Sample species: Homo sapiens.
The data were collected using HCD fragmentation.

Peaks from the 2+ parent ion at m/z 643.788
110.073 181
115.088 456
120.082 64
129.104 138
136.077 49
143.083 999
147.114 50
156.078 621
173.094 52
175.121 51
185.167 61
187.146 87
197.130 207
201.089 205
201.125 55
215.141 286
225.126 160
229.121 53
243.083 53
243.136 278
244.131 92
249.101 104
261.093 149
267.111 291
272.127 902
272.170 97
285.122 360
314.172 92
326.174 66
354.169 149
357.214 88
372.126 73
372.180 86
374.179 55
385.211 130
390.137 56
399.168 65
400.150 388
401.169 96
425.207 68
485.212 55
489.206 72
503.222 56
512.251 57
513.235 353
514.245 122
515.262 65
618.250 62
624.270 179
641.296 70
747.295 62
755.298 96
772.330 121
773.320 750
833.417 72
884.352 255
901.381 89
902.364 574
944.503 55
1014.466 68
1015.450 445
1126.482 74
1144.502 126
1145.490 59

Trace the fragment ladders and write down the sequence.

Since the precursor at m/z 643.788 has charge 2+, its neutral mass is 1285.561 Da.

The y ladder begins at 19.018 (water plus a proton) and is read from the C-terminus:
y1 156.078: +137.060 = H
y2 285.122: +129.044 = E
y3 400.150: +115.028 = maybe D
y4 513.235: +113.085 = L/I
y6 773.320: +260.085 = possibly E + M
y7 902.364: +129.044 = E
y8 1015.450: +113.086 = L/I
y9 1144.502: +129.052 = E
Final y -> MH+: 142.07 = maybe A + A

b series, reading in from the N-terminus, initial value a proton (1.007):
b2 143.083: +142.076 = maybe A + A
b3 272.127: +129.044 = E
b4 385.211: +113.084 = L/I

These singly charged ions give only part of the sequence: (142.076 Da)ELE(260.085 Da)L(115.028 Da)EH. Read L as L or I.

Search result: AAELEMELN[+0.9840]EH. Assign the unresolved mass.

The gap of 142.076 is AA, calculated 142.074.
The gap of 260.085 is ME, calculated 260.083.
The gap of 115.028 is N[+0.9840], calculated 115.027.
Total: 1285.550 Da calculated, 1285.561 Da from the precursor.

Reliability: 0.99
What each peak is:
b2	143.083
b3	272.127
y6	773.320
y1	156.078
y7	902.364
a2	115.088
y8	1015.450
y3	400.150
y2	285.122
y4	513.235
y2-H2O	267.111
internal-EL-CO	215.141
internal-EL	243.136
y7-H2O	884.352
internal-AE	201.089
Imm-H	110.073
y5-H2O	624.270
internal-EL-H2O	225.126
internal-EM	261.093
internal-ELE-H2O	354.169
b4	385.211
y9	1144.502
internal-AEL	314.172
a3	244.131
a4	357.214
internal-ELE	372.180
y9-H2O	1126.482
internal-EME-H2O	372.126
internal-MELN[+0.9840]	489.206
internal-ELEM	503.222
internal-EME	390.137
internal-LEM	374.179
internal-LN[+0.9840]-CO	201.125
internal-LN[+0.9840]	229.121
internal-EM-H2O	243.083
internal-AE-CO	173.094